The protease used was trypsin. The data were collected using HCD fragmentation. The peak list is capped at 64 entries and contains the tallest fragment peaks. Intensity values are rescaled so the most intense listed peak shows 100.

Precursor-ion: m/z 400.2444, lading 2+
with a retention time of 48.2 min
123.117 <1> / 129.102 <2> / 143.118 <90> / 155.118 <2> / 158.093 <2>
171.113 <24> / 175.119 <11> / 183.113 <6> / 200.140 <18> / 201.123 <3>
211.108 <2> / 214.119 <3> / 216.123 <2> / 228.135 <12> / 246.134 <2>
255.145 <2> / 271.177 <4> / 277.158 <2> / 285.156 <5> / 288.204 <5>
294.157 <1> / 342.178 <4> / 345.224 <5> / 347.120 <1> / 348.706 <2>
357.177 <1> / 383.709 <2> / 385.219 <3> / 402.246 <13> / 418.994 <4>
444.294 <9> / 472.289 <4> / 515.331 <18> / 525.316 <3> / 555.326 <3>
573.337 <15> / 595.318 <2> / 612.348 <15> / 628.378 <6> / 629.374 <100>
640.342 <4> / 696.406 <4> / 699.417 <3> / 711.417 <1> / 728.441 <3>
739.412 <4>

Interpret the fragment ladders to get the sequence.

In neutral form, the 2+ precursor at m/z 400.2444 has a mass of 798.474 Da.

With water plus a proton (19.018) as the starting point, the y ladder from the C-terminus reads:
y1 175.119: +156.101 = R
y2 288.204: +113.085 = L/I
y3 402.246: +114.042 = N
y4 515.331: +113.085 = L/I
y5 629.374: +114.043 = N
y6 728.441: +99.067 = V
MH+ exceeds the last y ion by 71.04, corresponding to A

b ladder, starting at 1.007 for a proton, read from the N-terminus:
b2 171.113: +170.106 = perhaps A + V, or G + L/I (order unknown)
b3 285.156: +114.043 = N

AVNLNLR is the matched peptide, and its calculated mass is 798.471 Da. Caveat: nothing in these steps tells L from I.

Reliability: 0.99
Peak labels: 175.119 y1 +R | 288.204 y2 +L | 402.246 y3 +N | 515.331 y4 +L | 629.374 y5 +N | 728.441 y6 +V | 171.113 b2 +AV | 285.156 b3 +N | 158.093 y1-17 | 271.177 y2-17 | 385.219 y3-17 | 612.348 y5-17 | 711.417 y6-17 | 143.118 a2 | 200.140 NL-28 internal | 214.119 VN internal | 228.135 NL internal | 342.178 NLN internal